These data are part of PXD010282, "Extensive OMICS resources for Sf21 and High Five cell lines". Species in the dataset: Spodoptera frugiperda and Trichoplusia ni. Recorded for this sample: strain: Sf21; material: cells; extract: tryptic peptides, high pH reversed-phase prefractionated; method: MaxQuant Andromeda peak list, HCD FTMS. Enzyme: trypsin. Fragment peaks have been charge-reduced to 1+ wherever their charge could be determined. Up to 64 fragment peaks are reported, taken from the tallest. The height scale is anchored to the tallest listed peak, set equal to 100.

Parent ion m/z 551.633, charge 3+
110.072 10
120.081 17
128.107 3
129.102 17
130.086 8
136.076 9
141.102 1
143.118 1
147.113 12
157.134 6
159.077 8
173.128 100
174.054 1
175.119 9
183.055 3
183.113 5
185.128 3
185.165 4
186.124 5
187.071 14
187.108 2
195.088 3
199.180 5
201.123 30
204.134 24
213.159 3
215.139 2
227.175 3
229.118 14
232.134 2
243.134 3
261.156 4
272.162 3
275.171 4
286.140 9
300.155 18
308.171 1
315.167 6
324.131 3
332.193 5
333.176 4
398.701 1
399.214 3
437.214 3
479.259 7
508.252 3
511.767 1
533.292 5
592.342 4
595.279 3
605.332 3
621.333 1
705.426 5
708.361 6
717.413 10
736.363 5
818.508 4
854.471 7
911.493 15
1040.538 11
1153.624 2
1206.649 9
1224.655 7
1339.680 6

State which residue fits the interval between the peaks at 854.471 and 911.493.
It works out to 57.022, which fits glycine (G) (residue mass 57.021).

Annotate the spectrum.
147.113: y1
204.134: y2
333.176: y3
533.292: y5
717.413: y7
854.471: y8
911.493: y9
1040.538: y10
1153.624: y11
1224.655: y12
1339.680: y13
201.123: b2
129.102: y1-H2O
130.086: y1-NH3
186.124: y2-H2O
187.108: y2-NH3
315.167: y3-H2O
511.767: y10-H2O^2
1206.649: y12-H2O
183.113: b2-H2O
173.128: a2
157.134: internal-AL-CO
159.077: internal-AS
185.128: internal-AL
187.071: internal-DA
195.088: internal-GH
199.180: internal-LL-CO
215.139: internal-LE-CO
227.175: internal-LL
229.118: internal-LD
243.134: internal-LE
272.162: internal-LAS
300.155: internal-LDA
308.171: internal-GHL
324.131: internal-EGH
437.214: internal-LEGH
110.072: imm H

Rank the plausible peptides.
SLLDALEGHLASLEGK [firm]

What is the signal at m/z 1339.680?
m/z 1339.680 is due to y13, that is, the last 13 residues (DALEGHLASLEGK), charge 1+.

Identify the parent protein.
Phosphatidylinositol-binding clathrin assembly protein LAP isoform X1 (LOC118278249, A0A9R0DHF3, Spodoptera frugiperda), residues 288 to 303 (shared; other genes: 2).